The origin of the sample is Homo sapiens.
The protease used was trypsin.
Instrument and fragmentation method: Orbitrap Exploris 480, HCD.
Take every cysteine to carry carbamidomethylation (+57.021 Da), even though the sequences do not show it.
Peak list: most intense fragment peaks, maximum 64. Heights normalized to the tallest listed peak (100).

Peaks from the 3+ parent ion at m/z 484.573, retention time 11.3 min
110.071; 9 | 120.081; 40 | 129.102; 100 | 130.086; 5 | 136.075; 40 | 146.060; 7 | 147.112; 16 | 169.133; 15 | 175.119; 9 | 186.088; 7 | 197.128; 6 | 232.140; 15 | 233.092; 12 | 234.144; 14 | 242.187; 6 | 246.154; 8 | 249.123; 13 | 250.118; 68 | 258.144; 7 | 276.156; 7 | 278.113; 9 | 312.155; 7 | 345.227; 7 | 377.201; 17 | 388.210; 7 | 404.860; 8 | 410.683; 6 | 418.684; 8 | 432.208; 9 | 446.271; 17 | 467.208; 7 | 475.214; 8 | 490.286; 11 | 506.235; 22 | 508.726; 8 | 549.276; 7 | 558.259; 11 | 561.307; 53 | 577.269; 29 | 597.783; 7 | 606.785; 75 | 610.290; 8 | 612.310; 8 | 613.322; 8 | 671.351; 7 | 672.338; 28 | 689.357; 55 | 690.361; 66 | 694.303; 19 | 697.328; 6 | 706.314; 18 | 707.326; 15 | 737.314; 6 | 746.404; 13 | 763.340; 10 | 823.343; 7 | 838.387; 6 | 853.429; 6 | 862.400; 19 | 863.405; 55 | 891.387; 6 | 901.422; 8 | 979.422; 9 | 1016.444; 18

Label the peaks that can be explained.
y(1) = 147.112 | y(2) = 276.156 | y(3) = 377.201 | y(4) = 490.286 | y(7) = 746.404 | b(4) = 506.235 | b(5) = 577.269 | b(6) = 706.314 | b(7) = 763.340 | b(8) = 891.387 | y(1)-H2O = 129.102 | y(1)-NH3 = 130.086 | y(2)-H2O = 258.144 | a(5) = 549.276 | a(8) = 863.405 | Y immonium = 136.075

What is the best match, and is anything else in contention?
GRYEAEGQALTEK (99%)

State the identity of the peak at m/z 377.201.
m/z 377.201 = y(3); the last 3 residues (TEK), charge 1+.

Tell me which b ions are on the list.
b4, b5, b6, b7 and b8.